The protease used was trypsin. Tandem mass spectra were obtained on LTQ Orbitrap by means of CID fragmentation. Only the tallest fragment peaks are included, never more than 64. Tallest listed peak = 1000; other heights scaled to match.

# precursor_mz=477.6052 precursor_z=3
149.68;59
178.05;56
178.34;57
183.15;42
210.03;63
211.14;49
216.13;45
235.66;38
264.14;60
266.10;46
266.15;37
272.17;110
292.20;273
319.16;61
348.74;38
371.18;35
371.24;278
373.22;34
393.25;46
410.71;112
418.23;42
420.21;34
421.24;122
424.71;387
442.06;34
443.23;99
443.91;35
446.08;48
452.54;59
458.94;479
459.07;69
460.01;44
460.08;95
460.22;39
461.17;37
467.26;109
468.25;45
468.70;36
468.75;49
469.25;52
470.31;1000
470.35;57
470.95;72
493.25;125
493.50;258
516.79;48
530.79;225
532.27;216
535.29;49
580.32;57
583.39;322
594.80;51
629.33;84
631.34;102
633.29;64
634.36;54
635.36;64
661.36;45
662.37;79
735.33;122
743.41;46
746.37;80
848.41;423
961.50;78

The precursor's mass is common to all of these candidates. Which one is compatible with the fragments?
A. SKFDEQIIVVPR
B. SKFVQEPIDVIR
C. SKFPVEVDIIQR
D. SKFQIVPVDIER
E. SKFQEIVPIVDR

Option A. Totals of matched b and y ions: 14 for A, 2 for B, 1 for C, 3 for D and 1 for E.

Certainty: high, 99%
Fragment ions: 470.31 -> y(4), 848.41 -> b(7), 424.71 -> b(7)++, 583.39 -> y(5), 371.24 -> y(3), 292.20 -> y(5)++, 530.79 -> b(9)++, 735.33 -> b(6), 272.17 -> y(2), 961.50 -> b(8), 580.32 -> b(10)++, 216.13 -> b(2), 460.22 -> b(4)-H2O, 235.66 -> y(4)++, 348.74 -> y(6)++